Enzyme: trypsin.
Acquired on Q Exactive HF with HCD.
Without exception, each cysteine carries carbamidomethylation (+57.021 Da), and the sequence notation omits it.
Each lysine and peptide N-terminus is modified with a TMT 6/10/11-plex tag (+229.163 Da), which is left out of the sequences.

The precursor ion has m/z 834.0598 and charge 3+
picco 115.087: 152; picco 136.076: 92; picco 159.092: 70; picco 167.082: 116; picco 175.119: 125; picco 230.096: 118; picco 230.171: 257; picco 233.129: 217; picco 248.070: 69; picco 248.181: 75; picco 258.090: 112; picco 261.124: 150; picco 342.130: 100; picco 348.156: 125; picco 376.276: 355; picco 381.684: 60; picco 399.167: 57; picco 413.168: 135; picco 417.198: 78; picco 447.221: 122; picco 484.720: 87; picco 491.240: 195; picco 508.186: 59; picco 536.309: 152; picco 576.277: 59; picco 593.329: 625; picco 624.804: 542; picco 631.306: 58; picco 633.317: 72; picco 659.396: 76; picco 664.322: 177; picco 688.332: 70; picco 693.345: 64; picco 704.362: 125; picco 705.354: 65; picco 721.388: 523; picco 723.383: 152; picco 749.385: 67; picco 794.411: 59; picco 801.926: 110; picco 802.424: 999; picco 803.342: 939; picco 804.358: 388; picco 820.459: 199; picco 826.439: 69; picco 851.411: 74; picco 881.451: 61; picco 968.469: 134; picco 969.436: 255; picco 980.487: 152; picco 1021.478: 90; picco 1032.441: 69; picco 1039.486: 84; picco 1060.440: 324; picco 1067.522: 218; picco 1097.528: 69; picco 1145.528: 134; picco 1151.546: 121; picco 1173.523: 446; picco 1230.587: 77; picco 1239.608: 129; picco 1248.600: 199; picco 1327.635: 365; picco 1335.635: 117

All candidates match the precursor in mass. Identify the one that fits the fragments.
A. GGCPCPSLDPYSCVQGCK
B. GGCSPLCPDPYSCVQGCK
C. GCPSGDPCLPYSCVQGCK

Final answer: C, GCPSGDPCLPYSCVQGCK. The counts of b and y ions that match are 11 for A, 12 for B and 15 for C.

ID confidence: 99%
Matched peaks: 593.329 (y3) | 721.388 (y4) | 1173.523 (b9) | 1327.635 (y9) | 376.276 (y1) | 1060.440 (b8) | 230.171 (tag ion) | 1067.522 (y7) | 233.129 (int PY-CO) | 820.459 (y5) | 664.322 (y9(2+)) | 980.487 (y6) | 536.309 (y2) | 261.124 (int PY) | 1145.528 (a9) | 704.362 (y4-NH3) | 348.156 (int PYS) | 447.221 (b2) | 230.096 (int CP-CO) | 258.090 (int CP) | 136.076 (Imm-Y) | 1230.587 (y8) | 688.332 (b5) | 1032.441 (a8) | 248.070 (int SC) | 508.186 (int PYSC) | 631.306 (b4)